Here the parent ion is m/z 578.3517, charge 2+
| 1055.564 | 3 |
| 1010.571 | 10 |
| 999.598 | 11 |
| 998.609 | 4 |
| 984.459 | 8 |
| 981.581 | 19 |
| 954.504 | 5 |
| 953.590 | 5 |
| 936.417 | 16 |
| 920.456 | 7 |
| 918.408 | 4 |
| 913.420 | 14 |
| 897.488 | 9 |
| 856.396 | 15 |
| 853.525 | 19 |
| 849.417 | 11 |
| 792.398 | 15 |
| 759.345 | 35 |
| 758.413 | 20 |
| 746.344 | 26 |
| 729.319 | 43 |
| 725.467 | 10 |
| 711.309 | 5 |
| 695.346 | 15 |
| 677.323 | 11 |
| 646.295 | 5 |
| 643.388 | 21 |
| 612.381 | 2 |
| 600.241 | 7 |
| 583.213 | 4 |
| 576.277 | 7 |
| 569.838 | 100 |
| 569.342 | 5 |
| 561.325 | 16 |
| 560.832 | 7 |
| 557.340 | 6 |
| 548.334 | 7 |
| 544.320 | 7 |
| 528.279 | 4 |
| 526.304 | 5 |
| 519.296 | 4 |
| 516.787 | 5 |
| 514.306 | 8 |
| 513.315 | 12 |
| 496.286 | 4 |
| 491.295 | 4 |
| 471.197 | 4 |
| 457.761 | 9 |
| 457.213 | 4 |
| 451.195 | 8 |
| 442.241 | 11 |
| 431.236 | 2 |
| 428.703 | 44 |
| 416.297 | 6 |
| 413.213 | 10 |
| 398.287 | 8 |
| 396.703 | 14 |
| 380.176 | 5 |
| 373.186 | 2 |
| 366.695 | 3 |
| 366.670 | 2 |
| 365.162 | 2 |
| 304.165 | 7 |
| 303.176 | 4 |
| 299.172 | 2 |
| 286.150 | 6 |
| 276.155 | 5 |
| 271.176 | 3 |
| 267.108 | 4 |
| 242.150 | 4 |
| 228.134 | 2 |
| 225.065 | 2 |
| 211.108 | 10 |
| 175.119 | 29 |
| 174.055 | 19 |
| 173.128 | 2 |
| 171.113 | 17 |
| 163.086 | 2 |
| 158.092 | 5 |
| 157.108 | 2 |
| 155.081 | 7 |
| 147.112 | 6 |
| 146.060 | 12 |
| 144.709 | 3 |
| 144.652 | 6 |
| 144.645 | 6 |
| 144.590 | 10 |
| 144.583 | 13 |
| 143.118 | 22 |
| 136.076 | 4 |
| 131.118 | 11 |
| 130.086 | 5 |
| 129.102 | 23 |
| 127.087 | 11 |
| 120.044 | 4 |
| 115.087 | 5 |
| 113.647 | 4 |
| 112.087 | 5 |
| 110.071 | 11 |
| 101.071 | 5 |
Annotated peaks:
175.119,y1 +R
303.176,y2 +Q
431.236,y3 +Q
544.320,y4 +L
643.388,y5 +V
758.413,y6 +D
457.761,y7++ +R
514.306,y8++ +L
398.287,b3 +KLR
513.315,b4 +D
612.381,b5 +V
725.467,b6 +L
853.525,b7 +Q
981.581,b8 +Q
491.295,b8++
157.108,y1-H2O
158.092,y1-NH3
286.150,y2-NH3
897.488,y7-NH3
1010.571,y8-NH3
496.286,b4-NH3
953.590,a8
569.342,parent-H2O++
569.838,parent-NH3++
101.071,imm(Q)
112.087,imm(R-NH3)
Ranked matches:
1. KLRDVLQQR | high, 99%
Modified residues: none
Chemical formula: C49H90N18O14
Theoretical neutral mass: 1154.6884 Da
Mass error: +0.4 ppm
Share of listed intensity explained: 33%
Backbone bonds with an ion: 8 of 8
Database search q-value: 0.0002
From protein: Heat shock protein 75 kDa, mitochondrial (TRAP1, Q12931)
Neutral mass: 1154.689 Da
Stretches of unproven order: none

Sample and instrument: Sample source (organism): Homo sapiens. The protease here was trypsin. The peptide ions were fragmented by HCD; the mass spectrometer was Q Exactive.